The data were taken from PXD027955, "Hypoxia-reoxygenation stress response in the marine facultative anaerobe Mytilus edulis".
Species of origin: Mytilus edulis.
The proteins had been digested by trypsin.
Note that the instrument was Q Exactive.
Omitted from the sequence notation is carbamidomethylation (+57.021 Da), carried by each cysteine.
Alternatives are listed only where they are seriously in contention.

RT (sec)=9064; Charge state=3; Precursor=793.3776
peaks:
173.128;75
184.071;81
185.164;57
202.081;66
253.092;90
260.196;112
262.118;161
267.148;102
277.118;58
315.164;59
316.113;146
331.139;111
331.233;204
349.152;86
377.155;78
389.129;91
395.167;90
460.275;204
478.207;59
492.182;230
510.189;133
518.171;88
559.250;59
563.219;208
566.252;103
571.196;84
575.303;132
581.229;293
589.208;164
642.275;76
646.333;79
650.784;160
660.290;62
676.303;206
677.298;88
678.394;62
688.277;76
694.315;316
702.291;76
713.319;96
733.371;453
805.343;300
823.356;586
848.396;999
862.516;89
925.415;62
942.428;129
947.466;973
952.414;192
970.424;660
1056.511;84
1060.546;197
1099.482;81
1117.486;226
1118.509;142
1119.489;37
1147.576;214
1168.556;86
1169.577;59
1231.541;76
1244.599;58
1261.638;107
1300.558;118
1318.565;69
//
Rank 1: EQHDALEFFNSLVDSADEALK [0.99]
Modifications: none
Formula: C104H156N26O38
Monoisotopic mass: 2377.1074 Da
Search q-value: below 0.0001
Protein's organism: Mytilus edulis
Measured neutral mass: 2377.111 Da
Stretches of unproven order: E1-H3, L20-K21
Identified fragments: {"int NS-H2O": 184.071, "int NS": 202.081, "int HD": 253.092, "y_2+": 260.196, "int FN": 262.118, "int EF": 277.118, "y_6-NH3++": 315.164, "int ADE": 316.113, "int FNS-H2O": 331.139, "y_3+": 331.233, "int FNS": 349.152, "b_3-H2O+": 377.155, "int DSAD": 389.129, "b_3+": 395.167, "y_4+": 460.275, "b_4-H2O+": 492.182, "b_4+": 510.189, "b_9++": 559.250, "b_5-H2O+": 563.219, "y_5+": 575.303, "b_5+": 581.229, "y_6+": 646.333, "b_11-H2O++": 650.784, "b_6-H2O+": 676.303, "b_6+": 694.315, "y_7+": 733.371, "b_7-H2O+": 805.343, "b_7+": 823.356, "y_8+": 848.396, "a_8+": 942.428, "y_9+": 947.466, "b_8-H2O+": 952.414, "b_8+": 970.424, "y_10+": 1060.546, "b_9-H2O+": 1099.482, "b_9+": 1117.486, "y_11+": 1147.576, "b_10+": 1231.541, "y_12-NH3+": 1244.599, "b_11-H2O+": 1300.558, "b_11+": 1318.565}